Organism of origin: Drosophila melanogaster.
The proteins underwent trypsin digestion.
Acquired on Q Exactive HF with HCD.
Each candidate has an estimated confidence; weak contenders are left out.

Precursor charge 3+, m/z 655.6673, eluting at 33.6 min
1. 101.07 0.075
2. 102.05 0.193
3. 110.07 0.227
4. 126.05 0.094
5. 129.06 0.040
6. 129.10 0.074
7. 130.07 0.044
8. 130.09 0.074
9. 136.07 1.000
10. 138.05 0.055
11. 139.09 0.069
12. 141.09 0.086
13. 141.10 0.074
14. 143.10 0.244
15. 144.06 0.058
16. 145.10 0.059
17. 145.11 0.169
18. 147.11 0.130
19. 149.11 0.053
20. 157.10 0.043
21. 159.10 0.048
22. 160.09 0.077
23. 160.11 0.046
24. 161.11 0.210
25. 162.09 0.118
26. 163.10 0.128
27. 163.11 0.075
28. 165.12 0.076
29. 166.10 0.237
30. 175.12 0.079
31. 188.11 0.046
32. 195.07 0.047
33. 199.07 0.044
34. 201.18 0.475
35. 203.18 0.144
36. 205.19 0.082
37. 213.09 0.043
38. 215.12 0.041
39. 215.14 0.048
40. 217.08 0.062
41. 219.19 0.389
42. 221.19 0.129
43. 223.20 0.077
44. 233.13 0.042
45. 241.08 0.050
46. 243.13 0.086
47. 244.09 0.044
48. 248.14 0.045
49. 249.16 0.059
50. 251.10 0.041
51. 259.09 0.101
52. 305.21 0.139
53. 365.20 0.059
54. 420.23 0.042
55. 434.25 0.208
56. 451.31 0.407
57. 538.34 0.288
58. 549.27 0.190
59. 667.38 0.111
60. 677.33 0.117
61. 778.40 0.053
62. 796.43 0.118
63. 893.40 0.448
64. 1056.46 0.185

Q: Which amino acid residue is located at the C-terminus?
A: Lysine, written K.

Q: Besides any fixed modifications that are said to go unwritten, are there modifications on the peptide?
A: Yes, as follows: an iTRAQ 8-plex tag on the N-terminus and an iTRAQ 8-plex tag on K11.

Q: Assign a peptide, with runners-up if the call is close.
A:
1. (itraq8)-EDQTDYLEESK(itraq8) | 0.99

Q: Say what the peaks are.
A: 136.07 [Y immonium]; 893.40 [b5]; 451.31 [y1]; 538.34 [y2]; 434.25 [b1]; 102.05 [E immonium]; 549.27 [b2]; 1056.46 [b6]; 305.21 [intact tag]; 796.43 [y4]; 677.33 [b3]; 667.38 [y3]; 101.07 [Q immonium]

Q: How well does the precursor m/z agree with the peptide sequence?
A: We calculate m/z 655.6685, so the error is -1.8 ppm.

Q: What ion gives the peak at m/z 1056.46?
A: The signal at m/z 1056.46 is annotated b6: the first 6 residues (EDQTDY), charge 1+.

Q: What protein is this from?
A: Heat shock protein 83 (Hsp83, P02828), residues 180 to 190.